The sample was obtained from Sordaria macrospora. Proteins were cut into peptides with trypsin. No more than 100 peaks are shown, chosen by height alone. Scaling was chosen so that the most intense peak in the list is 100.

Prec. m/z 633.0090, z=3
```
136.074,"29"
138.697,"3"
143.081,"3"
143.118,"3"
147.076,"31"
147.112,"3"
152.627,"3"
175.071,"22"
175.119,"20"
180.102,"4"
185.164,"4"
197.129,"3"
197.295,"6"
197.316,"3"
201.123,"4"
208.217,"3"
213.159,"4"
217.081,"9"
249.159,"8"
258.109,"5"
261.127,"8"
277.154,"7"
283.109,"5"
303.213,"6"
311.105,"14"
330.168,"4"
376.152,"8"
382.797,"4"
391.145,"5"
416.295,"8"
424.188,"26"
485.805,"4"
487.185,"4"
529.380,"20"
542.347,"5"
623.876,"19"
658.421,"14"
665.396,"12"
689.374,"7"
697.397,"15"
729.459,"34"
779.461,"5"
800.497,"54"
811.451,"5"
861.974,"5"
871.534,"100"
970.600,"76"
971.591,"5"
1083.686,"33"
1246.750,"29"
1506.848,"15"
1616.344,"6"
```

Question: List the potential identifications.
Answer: SSTDLM[Oxidation]YLVAAAELLKR
Conf.: 99%
Close rivals: nothing close

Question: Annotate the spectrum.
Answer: 136.074: Y immonium | 143.081: internal-AA | 147.076: a(2) | 175.071: b(2) | 175.119: y(1) | 185.164: internal-LV-CO | 213.159: internal-LV | 217.081: internal-TD | 249.159: internal-YL-CO | 258.109: b(3)-H2O | 261.127: internal-LM[Oxidation] | 277.154: internal-YL | 283.109: internal-M[Oxidation]Y-CO | 303.213: y(2) | 311.105: internal-M[Oxidation]Y | 330.168: internal-TDL | 376.152: internal-DLM[Oxidation] | 391.145: b(4) | 416.295: y(3) | 424.188: internal-LM[Oxidation]Y | 485.805: y(9)^2 | 529.380: y(4) | 542.347: y(10)^2 | 623.876: y(11)^2 | 658.421: y(5) | 665.396: y(12)-CH4SO^2 | 697.397: y(12)^2 | 729.459: y(6) | 800.497: y(7) | 811.451: y(14)^2 | 861.974: y(15)^2 | 871.534: y(8) | 970.600: y(9) | 1083.686: y(10) | 1246.750: y(11)

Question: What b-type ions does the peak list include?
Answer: b2 and b4.